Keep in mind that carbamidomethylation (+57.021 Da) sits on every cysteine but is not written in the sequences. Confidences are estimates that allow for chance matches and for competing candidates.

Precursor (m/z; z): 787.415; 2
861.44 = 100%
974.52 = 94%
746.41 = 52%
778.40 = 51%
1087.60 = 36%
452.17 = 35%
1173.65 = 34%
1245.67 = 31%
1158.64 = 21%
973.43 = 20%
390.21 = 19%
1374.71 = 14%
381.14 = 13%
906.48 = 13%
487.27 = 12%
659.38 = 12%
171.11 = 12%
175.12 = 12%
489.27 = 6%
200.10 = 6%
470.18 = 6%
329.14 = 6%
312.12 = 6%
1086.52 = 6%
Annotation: 175.12 -> y1 +R | 390.21 -> y3 +TN | 489.27 -> y4 +V | 659.38 -> y6 +GI | 746.41 -> y7 +S | 861.44 -> y8 +D | 974.52 -> y9 +L | 1087.60 -> y10 +L | 1158.64 -> y11 +A | 1245.67 -> y12 +S | 1374.71 -> y13 +E | 200.10 -> b2 +QA | 329.14 -> b3 +E | 312.12 -> b3-NH3 | 470.18 -> b5-NH3 | 778.40 -> prec-H2O²⁺ | 171.11 -> internal-GI
Shortlist: {"QAESALLDSGIVTNR": "secure"}
Chemical formula: C65H112N20O25 | Share of listed intensity explained: 78% | Observed mass: 1572.815 Da

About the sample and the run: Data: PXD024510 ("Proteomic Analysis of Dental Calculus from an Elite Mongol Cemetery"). Experimental condition: organism: Homo sapiens; material: dental calculus (archaeological); extract: SP3 protein extraction, trypsin digest. The digesting enzyme was trypsin. Instrument = Q Exactive.